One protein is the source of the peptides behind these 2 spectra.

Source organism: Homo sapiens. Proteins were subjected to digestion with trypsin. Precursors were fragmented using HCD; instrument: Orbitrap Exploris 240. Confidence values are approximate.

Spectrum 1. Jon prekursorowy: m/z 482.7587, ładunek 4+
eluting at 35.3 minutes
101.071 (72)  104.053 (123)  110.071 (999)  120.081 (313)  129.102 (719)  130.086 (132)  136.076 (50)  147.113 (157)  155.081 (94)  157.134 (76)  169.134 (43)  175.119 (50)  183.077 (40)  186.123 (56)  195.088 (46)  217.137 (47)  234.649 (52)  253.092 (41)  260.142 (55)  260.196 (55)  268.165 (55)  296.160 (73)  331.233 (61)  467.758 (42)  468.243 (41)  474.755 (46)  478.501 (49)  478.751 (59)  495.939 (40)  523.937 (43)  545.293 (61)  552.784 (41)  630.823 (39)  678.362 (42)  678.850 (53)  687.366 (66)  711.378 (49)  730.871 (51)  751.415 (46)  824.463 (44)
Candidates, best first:
1. [-17.0265]-QAIMKLNGHQLENHALK - near certain, 99%
Ions assigned:
101.071 → Q immonium
104.053 → M immonium
110.071 → H immonium
129.102 → y1-H2O
130.086 → y1-NH3
147.113 → y1
155.081 → a2
183.077 → b2
195.088 → GH internal
234.649 → y4(2+)
260.142 → MK internal
260.196 → y2
268.165 → a3
296.160 → b3
331.233 → y3
467.758 → y8-H2O(2+)
478.501 → parent-NH3(4+)
478.751 → parent-NH3(4+) M+1
545.293 → y9(2+)
552.784 → b10(2+)
630.823 → y11(2+)
678.362 → y12-H2O(2+)
678.850 → y12-NH3(2+)
687.366 → y12(2+)
711.378 → y6
730.871 → b13(2+)
751.415 → y13(2+)
824.463 → y7

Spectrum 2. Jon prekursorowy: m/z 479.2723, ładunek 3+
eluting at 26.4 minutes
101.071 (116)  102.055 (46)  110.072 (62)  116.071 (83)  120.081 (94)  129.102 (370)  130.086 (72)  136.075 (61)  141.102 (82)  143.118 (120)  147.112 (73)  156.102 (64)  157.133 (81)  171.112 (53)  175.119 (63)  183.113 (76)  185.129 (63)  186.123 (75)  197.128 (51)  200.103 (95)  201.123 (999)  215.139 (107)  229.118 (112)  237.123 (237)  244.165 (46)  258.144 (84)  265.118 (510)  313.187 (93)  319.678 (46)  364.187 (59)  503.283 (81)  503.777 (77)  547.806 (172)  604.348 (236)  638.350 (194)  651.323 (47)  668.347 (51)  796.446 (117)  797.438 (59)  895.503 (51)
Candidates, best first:
1. DILAQVKQQHQK - near certain, 99%
Ions assigned:
101.071 → Q immonium
110.072 → H immonium
129.102 → y1-H2O
130.086 → y1-NH3
147.112 → y1
157.133 → LA-CO internal
185.129 → LA internal
200.103 → AQ internal
201.123 → a2
229.118 → b2
258.144 → y2-NH3
313.187 → LAQ internal
503.777 → y8-NH3(2+)
547.806 → y9(2+)
604.348 → y10(2+)
651.323 → y5-NH3
668.347 → y5
796.446 → y6
895.503 → y7

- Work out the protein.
  Insulin-like growth factor 2 mRNA-binding protein 1 (IGF2BP1, Q9NZI8).

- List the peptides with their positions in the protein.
  QAIMKLNGHQLENHALK (134-150), DILAQVKQQHQK (555-566).

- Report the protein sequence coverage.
  Together they cover 29 out of 577 residues (5%).